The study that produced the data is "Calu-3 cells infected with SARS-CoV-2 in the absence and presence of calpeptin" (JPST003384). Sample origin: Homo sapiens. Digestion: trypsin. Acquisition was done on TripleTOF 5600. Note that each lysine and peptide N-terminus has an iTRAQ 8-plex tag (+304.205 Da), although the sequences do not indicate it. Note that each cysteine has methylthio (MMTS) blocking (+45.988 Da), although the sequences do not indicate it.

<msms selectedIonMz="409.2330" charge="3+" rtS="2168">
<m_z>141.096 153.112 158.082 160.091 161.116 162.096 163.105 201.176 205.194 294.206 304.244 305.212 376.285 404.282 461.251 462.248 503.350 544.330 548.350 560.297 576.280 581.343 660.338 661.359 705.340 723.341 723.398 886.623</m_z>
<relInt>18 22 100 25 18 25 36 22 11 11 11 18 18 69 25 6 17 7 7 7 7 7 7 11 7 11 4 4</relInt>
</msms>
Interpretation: VVFDSAQR, probability 99%
Modified residues: only the fixed ones; Error: +0.2 ppm; Cleavages seen: 4 of 7; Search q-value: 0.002; Residues whose order the peaks leave open: S5-R8
Interpreted peaks: tag ion at 305.212; a1 at 376.285; b1 at 404.282; y4 at 461.251; b2 at 503.350; y5 at 576.280; y6-H2O at 705.340; y6 at 723.341